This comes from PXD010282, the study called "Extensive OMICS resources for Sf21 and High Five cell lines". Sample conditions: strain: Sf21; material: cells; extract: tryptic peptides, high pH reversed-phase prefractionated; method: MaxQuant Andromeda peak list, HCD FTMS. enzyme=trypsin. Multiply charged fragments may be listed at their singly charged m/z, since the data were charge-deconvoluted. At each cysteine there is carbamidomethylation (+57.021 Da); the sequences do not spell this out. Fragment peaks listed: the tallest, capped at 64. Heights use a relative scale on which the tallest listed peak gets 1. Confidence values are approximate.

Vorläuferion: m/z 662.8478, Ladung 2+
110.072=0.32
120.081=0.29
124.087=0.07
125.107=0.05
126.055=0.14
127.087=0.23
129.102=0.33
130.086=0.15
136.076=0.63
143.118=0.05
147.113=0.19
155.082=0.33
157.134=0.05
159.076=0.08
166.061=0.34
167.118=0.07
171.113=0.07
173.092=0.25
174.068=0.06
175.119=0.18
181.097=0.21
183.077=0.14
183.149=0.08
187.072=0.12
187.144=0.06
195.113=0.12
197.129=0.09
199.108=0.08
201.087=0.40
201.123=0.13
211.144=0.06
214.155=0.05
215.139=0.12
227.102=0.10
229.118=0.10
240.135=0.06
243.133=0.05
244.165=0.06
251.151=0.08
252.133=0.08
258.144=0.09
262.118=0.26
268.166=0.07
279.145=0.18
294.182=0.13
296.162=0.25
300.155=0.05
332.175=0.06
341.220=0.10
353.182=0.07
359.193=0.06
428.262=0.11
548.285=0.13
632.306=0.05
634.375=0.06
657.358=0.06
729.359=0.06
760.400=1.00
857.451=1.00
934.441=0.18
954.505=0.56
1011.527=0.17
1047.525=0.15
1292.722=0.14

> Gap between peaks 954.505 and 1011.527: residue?
The residue matching the gap of 57.022 is glycine (G), residue mass 57.021.

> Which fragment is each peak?
120.081: imm F, 127.087: int. GP-CO, 129.102: y1-H2O, 130.086: y1-NH3, 143.118: int. LG-CO, 147.113: y1, 155.082: int. GP, 167.118: int. PP-CO, 171.113: int. LG, 173.092: a2, 183.077: b2-H2O, 195.113: int. PP, 201.087: b2, 252.133: int. GPP, 268.166: int. LGP, 296.162: b3-H2O, 332.175: y6²⁺, 353.182: b4-H2O, 548.285: y5-H2O, 760.400: y7, 857.451: y8, 954.505: y9, 1011.527: y10

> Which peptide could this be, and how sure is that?
EALGPPPPFGNTK [99%]

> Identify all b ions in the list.
b2.

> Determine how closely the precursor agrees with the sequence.
The m/z should be 662.8484 in theory, so the error is -0.9 ppm.

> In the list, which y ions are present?
y1, y6, y7, y8, y9 and y10.

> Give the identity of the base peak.
mz=760.400; ion=y7; description=the last 7 residues (PPFGNTK), charge 1+